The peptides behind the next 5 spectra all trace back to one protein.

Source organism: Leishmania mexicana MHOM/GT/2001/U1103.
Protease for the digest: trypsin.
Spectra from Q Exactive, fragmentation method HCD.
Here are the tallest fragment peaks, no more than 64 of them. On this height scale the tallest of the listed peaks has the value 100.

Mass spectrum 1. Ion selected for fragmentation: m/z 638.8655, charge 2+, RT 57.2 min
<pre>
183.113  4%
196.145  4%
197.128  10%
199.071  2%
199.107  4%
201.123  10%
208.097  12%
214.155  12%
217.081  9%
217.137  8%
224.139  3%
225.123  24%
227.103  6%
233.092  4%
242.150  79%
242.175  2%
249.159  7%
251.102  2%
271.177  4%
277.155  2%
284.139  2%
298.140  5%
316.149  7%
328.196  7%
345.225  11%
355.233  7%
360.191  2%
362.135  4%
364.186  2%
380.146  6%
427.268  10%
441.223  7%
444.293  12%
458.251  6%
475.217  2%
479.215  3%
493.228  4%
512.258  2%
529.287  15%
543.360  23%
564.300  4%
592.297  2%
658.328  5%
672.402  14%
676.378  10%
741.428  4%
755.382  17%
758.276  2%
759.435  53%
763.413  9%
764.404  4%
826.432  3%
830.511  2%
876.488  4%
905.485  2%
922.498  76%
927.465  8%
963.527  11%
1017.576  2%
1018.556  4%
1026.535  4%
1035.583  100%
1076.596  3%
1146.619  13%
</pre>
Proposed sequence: LQLYSEVVGLR
Estimated probability: 99%
What each peak is:
199.071: int(SE-18)
214.155: a2
217.081: int(SE)
224.139: b2-18
225.123: b2-17
233.092: int(YS-18)
242.150: b2
249.159: int(LY-28)
251.102: int(YS)
271.177: y2-17
277.155: int(LY)
298.140: int(SEV-18)
316.149: int(SEV)
328.196: y3-17
345.225: y3
355.233: b3
362.135: int(YSE-18)
364.186: int(LYS)
380.146: int(YSE)
427.268: y4-17
444.293: y4
479.215: int(YSEV)
493.228: int(LYSE)
543.360: y5
672.402: y6
741.428: y7-18
759.435: y7
922.498: y8
1017.576: y9-18
1018.556: y9-17
1035.583: y9
1146.619: y10-17
Another precursor seems to contribute: DGLTNNC(cam)IVTAPEAPWR [z=3] - y3 458.251, y4 529.287, y5 658.328, y6 755.382, y8 927.465, y9 1026.535

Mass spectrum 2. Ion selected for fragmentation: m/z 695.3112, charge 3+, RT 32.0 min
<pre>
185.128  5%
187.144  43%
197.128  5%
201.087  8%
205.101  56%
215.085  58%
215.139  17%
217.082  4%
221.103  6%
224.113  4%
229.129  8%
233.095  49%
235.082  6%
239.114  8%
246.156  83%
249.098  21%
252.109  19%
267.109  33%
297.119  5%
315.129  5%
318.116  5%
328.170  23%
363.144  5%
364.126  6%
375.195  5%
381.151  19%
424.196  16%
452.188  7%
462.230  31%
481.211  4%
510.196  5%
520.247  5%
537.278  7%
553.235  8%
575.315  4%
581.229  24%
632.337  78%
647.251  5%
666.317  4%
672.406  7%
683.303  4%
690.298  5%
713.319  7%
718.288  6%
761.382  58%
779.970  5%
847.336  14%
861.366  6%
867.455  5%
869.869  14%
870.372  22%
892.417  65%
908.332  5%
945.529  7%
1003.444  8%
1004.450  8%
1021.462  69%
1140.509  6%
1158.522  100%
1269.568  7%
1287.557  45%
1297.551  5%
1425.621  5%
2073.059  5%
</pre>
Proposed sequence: MTIAENHEHEMEGLSEAR
Estimated probability: 99%
What each peak is:
185.128: int(IA)
187.144: int(TI-28)
197.128: int(TI-18)
201.087: int(AE)
205.101: a2
215.085: b2-18
215.139: int(TI)
217.082: int(SE)
224.113: int(NH-28)
229.129: y2-17
233.095: b2
239.114: int(HE-28)
246.156: y2
249.098: int(HE-18)
252.109: int(NH)
267.109: int(HE)
297.119: int(AEN-18)
315.129: int(AEN)
328.170: b3-18
375.195: y3
381.151: int(ENH)
452.188: int(AENH)
462.230: y4
510.196: int(ENHE)
575.315: y5
632.337: y6
718.288: b12-17(2+)
761.382: y7
861.366: y15-17(2+)
869.869: y15(2+)
870.372: y15(2+) M+1
892.417: y8
1003.444: y9-18
1004.450: y9-18 M+1
1021.462: y9
1140.509: y10-18
1158.522: y10
1287.557: y11

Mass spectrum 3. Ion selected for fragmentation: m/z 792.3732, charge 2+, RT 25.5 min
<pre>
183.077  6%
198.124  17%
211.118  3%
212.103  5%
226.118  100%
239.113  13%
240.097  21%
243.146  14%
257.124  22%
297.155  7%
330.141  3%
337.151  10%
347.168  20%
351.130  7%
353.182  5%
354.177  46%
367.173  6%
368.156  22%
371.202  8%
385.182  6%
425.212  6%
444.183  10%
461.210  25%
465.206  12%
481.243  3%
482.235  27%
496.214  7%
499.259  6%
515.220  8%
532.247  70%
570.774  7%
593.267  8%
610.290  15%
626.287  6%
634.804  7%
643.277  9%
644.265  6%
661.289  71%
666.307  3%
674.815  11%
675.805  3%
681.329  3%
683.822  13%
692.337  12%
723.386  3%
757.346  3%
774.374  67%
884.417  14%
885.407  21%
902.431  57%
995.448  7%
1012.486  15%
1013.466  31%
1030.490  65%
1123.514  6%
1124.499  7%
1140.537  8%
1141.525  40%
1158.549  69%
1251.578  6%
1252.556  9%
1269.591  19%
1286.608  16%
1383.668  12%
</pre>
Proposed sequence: (ac)-SAPQQQQLEANGDR
Estimated probability: 99%
What each peak is:
183.077: b2-18
198.124: int(PQ-28)
226.118: int(PQ)
257.124: int(QQ)
297.155: int(APQ)
330.141: y3-17
347.168: y3
354.177: int(PQQ)
385.182: int(QQQ)
425.212: int(APQQ)
444.183: y4-17
461.210: y4
482.235: int(PQQQ)
515.220: y5-17
532.247: y5
570.774: y10-18(2+)
610.290: int(PQQQQ)
634.804: y11-18(2+)
643.277: y6-18
644.265: y6-17
661.289: y6
683.822: y12-17(2+)
692.337: y12(2+)
757.346: y7-17
774.374: y7
884.417: y8-18
885.407: y8-17
902.431: y8
1012.486: y9-18
1013.466: y9-17
1030.490: y9
1140.537: y10-18
1141.525: y10-17
1158.549: y10
1269.591: y11-17
1286.608: y11
1383.668: y12

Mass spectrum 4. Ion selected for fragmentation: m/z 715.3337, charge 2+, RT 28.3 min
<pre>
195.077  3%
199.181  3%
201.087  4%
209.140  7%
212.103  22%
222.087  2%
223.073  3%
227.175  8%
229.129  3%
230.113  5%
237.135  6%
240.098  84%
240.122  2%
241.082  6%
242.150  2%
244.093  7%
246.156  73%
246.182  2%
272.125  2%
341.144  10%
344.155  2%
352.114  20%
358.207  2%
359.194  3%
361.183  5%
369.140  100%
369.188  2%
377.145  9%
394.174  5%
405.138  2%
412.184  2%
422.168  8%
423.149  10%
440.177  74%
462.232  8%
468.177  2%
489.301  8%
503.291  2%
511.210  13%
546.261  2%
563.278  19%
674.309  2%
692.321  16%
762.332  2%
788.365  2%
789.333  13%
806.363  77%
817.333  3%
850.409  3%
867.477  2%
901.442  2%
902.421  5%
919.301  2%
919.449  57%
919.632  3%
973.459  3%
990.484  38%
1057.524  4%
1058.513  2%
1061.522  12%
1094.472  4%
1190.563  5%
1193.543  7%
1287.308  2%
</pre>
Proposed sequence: (pyro)-QQEAAINETTDAR
Estimated probability: 99%
What each peak is:
201.087: int(EA)
212.103: a2
222.087: b2-18
223.073: b2-17
229.129: y2-17
240.098: b2
244.093: int(NE)
246.156: y2
272.125: int(EAA)
341.144: a3
344.155: y3-17
352.114: b3-17
361.183: y3
369.140: b3
412.184: a4
422.168: b4-18
423.149: b4-17
440.177: b4
462.232: y4
511.210: b5
563.278: y5
674.309: y6-18
692.321: y6
789.333: y7-17
806.363: y7
901.442: y8-18
902.421: y8-17
919.449: y8
973.459: y9-17
990.484: y9
1061.522: y10
1190.563: y11

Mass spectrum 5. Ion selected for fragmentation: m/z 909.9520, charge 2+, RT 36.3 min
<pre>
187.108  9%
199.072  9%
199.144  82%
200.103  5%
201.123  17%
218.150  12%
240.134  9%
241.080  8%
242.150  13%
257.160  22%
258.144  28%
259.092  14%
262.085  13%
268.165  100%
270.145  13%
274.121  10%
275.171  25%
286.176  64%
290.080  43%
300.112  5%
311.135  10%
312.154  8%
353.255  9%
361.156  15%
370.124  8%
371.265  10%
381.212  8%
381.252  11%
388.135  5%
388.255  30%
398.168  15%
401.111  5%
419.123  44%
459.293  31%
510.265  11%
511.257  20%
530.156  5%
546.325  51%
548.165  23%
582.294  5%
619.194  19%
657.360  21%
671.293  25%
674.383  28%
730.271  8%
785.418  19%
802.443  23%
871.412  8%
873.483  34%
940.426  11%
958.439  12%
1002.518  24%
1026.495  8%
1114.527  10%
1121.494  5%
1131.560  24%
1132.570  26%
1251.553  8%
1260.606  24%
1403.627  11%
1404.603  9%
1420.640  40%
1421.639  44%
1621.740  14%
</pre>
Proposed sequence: VVSIC(cam)EEEAQQSALQK
Estimated probability: 99%
What each peak is:
187.108: int(VS)
199.144: b2
200.103: int(AQ)
201.123: int(SI)
241.080: int(EE-18)
242.150: int(LQ)
257.160: y2-18
258.144: y2-17
259.092: int(EE)
262.085: int(C(cam)E-28)
268.165: b3-18
274.121: int(IC(cam))
275.171: y2
286.176: b3
290.080: int(C(cam)E)
361.156: int(SIC(cam))
370.124: int(EEE-18)
381.252: b4-18
388.135: int(EEE)
388.255: y3
401.111: int(C(cam)EE-18)
419.123: int(C(cam)EE)
459.293: y4
546.325: y5
548.165: int(C(cam)EEE)
657.360: y6-17
674.383: y6
785.418: y7-17
802.443: y7
873.483: y8
1002.518: y9
1114.527: y10-17
1131.560: y10
1132.570: y10 M+1
1260.606: y11
1420.640: y12
1421.639: y12 M+1

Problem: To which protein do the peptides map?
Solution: Uncharacterized protein (LMXM_22_0730, E9AVQ7).

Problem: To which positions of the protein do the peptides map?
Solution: SAPQQQQLEANGDR (2-15), LQLYSEVVGLR (139-149), VVSICEEEAQQSALQK (183-198), QQEAAINETTDAR (246-258), MTIAENHEHEMEGLSEAR (263-280).

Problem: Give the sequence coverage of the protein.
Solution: That is 72 of 416 residues, so 17%.